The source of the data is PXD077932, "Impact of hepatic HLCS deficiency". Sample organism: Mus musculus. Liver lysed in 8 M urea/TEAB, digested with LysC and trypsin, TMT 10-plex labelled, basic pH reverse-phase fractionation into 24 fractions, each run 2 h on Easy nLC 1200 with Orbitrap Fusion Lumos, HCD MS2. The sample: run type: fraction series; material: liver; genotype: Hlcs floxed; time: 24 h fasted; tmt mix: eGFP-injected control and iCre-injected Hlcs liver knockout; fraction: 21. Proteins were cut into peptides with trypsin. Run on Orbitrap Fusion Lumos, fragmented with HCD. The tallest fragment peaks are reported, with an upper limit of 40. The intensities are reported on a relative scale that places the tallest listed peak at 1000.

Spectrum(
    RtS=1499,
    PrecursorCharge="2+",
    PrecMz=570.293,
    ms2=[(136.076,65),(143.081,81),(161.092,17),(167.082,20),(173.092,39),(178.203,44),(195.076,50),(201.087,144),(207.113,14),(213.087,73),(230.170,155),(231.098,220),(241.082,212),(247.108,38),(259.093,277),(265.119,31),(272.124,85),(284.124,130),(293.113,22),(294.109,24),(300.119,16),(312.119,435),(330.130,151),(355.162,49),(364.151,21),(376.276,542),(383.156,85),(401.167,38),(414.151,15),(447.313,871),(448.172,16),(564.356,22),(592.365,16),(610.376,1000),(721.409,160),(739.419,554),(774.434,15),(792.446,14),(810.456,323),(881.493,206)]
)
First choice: EEAAEYAK(tmt)
Conf.: 99%
Theoretical neutral mass: 1138.5709 Da
Intensity explained: 91%
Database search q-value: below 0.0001
Protein match: Small ribosomal subunit protein eS6 (Rps6, P62754)
Position in protein: 204-211
Marked peaks:
y1 376.276
y2 447.313
y3 610.376
y4 739.419
y5 810.456
y6 881.493
b2 259.093
b3 330.130
b4 401.167
y3-18 592.365
y4-18 721.409
y5-18 792.446
b2-18 241.082
b3-18 312.119
b4-18 383.156
a2 231.098
int(AA) 143.081
int(EA-28) 173.092
int(EA) 201.087
int(EY-28) 265.119
int(EAA) 272.124
int(EY) 293.113
int(AEY) 364.151
imm Y 136.076
intact tag 230.170